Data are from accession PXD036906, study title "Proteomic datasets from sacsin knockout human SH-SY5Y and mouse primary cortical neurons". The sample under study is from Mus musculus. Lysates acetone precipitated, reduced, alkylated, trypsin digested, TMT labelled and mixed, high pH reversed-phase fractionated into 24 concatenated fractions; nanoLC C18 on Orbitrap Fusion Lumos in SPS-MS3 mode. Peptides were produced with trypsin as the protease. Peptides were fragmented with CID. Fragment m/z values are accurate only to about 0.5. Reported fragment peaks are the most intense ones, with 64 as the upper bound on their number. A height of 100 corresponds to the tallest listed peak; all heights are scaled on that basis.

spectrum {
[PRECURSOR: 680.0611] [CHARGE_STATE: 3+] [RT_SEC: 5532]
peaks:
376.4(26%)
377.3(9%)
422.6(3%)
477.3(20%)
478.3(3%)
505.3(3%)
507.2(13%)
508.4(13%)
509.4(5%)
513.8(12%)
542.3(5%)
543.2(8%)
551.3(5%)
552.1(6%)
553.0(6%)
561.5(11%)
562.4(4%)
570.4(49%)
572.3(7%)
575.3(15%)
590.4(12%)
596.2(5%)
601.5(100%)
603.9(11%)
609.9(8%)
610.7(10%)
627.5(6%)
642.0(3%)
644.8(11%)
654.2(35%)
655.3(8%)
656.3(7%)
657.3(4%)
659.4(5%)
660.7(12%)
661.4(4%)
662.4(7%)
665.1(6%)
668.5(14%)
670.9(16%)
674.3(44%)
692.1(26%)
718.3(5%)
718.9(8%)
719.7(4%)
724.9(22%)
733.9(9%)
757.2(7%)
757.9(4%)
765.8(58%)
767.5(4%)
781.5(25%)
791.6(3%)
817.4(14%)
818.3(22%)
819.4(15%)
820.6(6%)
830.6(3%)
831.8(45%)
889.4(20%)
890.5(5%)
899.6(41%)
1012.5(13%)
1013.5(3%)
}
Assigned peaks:
* 376.4 = y1 +K(+229.16)
* 477.3 = y2 +T
* 590.4 = y3 +I
* 889.4 = y6 +GNQ
* 513.8 = y7^2+ +H
* 570.4 = y8^2+ +L
* 733.9 = y11^2+ +VLD
* 791.6 = y12^2+ +D
* 899.6 = b6
* 1012.5 = b7 +L
* 507.2 = b7^2+
* 575.3 = b8^2+ +H
* 603.9 = b9^2+ +G
* 660.7 = b10^2+ +N
* 781.5 = b12^2+ +QI
* 831.8 = b13^2+ +T
* 561.5 = y8-H2O^2+
* 767.5 = b5-NH3
* 724.9 = b11^2+ or y11-H2O^2+
* 674.3 = precursor-H2O^3+
* 377.3 = y1 isotope
* 478.3 = y2 isotope
* 890.5 = y6 isotope
* 1013.5 = b7 isotope
Call: (+229.16)-NLDVLDLHGNQITK(+229.16), 0.99
Modified residues: a TMT 6/10/11-plex tag on the N-terminus and a TMT 6/10/11-plex tag on K14
Formula: C84[13C]8H154N22[15N]2O27
Precursor mass error: -0.5 ppm
Bonds covered: 10 of 13
Protein match: Leucine-rich repeat-containing protein 49 (Lrrc49, Q91YK0)
Position in protein: 179-192
Taxon: Mus musculus
Precursor neutral mass: 2037.161 Da